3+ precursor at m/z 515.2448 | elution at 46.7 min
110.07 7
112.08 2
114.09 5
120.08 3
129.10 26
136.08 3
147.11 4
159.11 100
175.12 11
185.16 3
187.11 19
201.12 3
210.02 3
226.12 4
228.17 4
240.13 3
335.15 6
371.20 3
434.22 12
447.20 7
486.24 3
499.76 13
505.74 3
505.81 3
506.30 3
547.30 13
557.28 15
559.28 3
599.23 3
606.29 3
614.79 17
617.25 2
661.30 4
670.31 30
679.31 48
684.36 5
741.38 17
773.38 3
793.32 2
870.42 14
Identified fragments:
175.12: y1 +R
335.15: y2 +C[Carbamidomethyl]
434.22: y3 +V
547.30: y4 +L
684.36: y5 +H
741.38: y6 +G
371.20: y6(2+)
870.42: y7 +E
499.76: y8(2+) +K
557.28: y9(2+) +D
614.79: y10(2+) +D
679.31: y11(2+) +E
187.11: b2 +SV
670.31: y11-H2O(2+)
159.11: a2
110.07: imm. H
Interpretation: SVEDDKEGHLVC[Carbamidomethyl]R, 99%
Modifications: carbamidomethylation on C12
Chemical formula: C62H102N20O24S
Calculated mass: 1542.7097 Da
Precursor error: +1.9 ppm
Intensity explained: 76%
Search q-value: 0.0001
Order taken from the database: S1-V2

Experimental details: The study's record names Homo sapiens and Mus musculus. Digestion protease: trypsin. For these measurements the instrument was Q Exactive.